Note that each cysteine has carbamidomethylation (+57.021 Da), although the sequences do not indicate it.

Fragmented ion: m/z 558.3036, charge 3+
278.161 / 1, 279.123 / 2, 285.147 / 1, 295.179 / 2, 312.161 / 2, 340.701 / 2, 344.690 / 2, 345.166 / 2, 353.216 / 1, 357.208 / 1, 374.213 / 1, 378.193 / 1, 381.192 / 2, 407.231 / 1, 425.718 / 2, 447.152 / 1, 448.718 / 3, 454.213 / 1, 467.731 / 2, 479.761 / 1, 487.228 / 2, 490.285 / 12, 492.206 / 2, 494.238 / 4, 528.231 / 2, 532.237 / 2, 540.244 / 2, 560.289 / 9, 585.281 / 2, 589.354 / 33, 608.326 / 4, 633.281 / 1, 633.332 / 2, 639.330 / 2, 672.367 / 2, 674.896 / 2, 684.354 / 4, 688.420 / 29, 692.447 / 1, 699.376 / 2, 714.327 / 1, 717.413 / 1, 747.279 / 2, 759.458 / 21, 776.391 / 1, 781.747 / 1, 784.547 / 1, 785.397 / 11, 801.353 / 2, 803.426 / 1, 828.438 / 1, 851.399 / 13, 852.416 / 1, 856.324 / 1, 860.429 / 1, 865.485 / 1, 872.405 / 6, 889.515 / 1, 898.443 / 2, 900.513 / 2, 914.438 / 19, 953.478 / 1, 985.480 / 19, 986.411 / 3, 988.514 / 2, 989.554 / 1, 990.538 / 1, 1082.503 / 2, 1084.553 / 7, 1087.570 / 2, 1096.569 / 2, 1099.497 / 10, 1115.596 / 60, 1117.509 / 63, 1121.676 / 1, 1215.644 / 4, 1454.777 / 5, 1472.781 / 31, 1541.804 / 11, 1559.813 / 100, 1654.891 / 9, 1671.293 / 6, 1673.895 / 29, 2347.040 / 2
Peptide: ISEKPETEAVVK[hydroxyisobutyryl]EK, probability 90%
PTMs: hydroxyisobutyrylation on K12
Molecular formula: C73H125N17O27
Mass error: -2.5 ppm
Intensity explained: 53%
Bonds covered: 12 of 13
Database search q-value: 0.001
Source protein: Spectrin beta chain, non-erythrocytic 1 (Sptbn1, Q62261)
Protein positions: 1341-1354
Species: Mus musculus
Order not shown by the fragments: E13-K14
Fragment matches: 278.161: b5++ | 295.179: y4++ | 448.718: b8-H2O++ | 490.285: y3 | 528.231: internal PETEA | 589.354: y4 | 608.326: y10++ | 672.367: y11++ | 684.354: b6 | 688.420: y5 | 699.376: b12++ | 759.458: y6 | 785.397: b7 | 914.438: b8 | 985.480: b9 | 989.554: y8 | 1084.553: b10 | 1215.644: y10 | 1454.777: y12-H2O | 1472.781: y12 | 1541.804: y13-H2O | 1559.813: y13

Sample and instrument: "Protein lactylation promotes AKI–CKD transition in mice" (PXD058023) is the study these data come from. The sample material stems from Mus musculus. Recorded for this sample: material: kidney. Proteolysis: trypsin. The mass spectrometer was timsTOF Pro. Fragment m/z values are singly charged equivalents where a charge could be assigned, and as recorded otherwise.